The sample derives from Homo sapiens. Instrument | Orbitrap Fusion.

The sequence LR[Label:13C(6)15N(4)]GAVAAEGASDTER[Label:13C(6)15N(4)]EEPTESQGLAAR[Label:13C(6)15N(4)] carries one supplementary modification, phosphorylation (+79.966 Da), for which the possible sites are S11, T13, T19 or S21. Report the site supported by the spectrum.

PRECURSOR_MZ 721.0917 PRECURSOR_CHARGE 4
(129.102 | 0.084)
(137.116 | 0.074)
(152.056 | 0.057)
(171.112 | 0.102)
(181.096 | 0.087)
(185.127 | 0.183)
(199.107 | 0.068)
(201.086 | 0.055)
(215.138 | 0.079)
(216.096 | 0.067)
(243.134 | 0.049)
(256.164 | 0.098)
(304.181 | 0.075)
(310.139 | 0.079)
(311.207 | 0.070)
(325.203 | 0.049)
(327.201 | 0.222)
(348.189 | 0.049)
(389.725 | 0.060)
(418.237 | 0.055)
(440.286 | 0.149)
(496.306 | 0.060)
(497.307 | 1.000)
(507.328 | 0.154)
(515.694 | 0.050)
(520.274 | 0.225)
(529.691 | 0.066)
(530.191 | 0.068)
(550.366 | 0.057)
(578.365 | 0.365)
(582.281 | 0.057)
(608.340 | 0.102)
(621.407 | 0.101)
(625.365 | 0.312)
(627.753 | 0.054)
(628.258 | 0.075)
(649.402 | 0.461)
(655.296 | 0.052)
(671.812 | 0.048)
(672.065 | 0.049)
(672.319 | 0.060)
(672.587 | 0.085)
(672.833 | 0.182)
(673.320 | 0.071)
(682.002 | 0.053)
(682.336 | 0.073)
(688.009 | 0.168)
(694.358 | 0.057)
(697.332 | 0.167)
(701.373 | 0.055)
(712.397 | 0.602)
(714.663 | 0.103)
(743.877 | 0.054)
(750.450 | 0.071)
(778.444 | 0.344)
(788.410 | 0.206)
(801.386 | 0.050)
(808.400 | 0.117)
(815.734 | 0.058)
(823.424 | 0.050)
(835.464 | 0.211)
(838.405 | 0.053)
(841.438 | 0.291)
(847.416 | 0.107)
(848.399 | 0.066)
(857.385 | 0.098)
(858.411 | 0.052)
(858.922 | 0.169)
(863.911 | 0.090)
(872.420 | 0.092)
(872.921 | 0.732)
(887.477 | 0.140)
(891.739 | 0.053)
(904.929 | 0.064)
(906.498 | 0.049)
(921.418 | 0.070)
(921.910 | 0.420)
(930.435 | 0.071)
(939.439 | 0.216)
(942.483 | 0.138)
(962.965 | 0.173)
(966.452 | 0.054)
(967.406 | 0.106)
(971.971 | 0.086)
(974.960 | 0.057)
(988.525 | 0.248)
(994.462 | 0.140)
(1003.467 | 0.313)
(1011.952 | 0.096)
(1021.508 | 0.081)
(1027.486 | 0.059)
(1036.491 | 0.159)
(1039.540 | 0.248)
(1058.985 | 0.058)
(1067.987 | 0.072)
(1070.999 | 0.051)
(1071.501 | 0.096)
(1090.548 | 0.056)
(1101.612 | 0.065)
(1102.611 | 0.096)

Site assignment: S11 (LR[Label:13C(6)15N(4)]GAVAAEGAS[Phospho]DTER[Label:13C(6)15N(4)]EEPTESQGLAAR[Label:13C(6)15N(4)]). The fragment evidence, y15++ at 847.416 and y16++ at 904.929, agrees with S11 but not with T13. y10++ at 520.274, y9 at 942.483 and y10 at 1039.540 can be explained by S11 but not by T19. Localization to S11 is in line with y7 at 712.397, y8 at 841.438 and y10 at 1039.540; localization to S21 is not.

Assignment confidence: fairly confident, 90%
Not ruled out: LR[Label:13C(6)15N(4)]GAVAAEGASDT[Phospho]ER[Label:13C(6)15N(4)]EEPTESQGLAAR[Label:13C(6)15N(4)] (doubtful, 5%)
Interpreted peaks, assuming the first:
* 497.307 = y5
* 872.921 = b17-H3PO4++
* 712.397 = y7
* 649.402 = b7
* 921.910 = b17++
* 578.365 = b6
* 778.444 = b8
* 1003.467 = y19-H3PO4++
* 625.365 = y6
* 841.438 = y8
* 1039.540 = y10
* 520.274 = y10++
* 327.201 = y3
* 939.439 = y17-H3PO4++
* 835.464 = b9
* 185.127 = y1
* 1036.491 = b20-H3PO4++
* 507.328 = b5
* 440.286 = y4
* 942.483 = y9
* 808.400 = b16-H3PO4++
* 847.416 = y15++
* 608.340 = y6-NH3
* 171.112 = int AV
* 621.407 = a7
* 256.164 = y2
* 857.385 = b16++
* 1011.952 = b19-H2O++
* 181.096 = int PT-H2O
* 971.971 = b19-H3PO4++
* 1067.987 = y20-H3PO4++
* 750.450 = a8
* 199.107 = int PT
* 216.096 = int SQ
* 904.929 = y16++
* 389.725 = b8++
* 550.366 = a6
* 974.960 = y18-H3PO4++
* 1090.548 = b12-H3PO4
* 418.237 = b9++
* 201.086 = int AE
* 743.877 = b15-H3PO4++
* 838.405 = y15-H2O++
* 823.424 = y8-H2O
* 325.203 = b7++
* 348.189 = y7-NH3++
* 906.498 = b10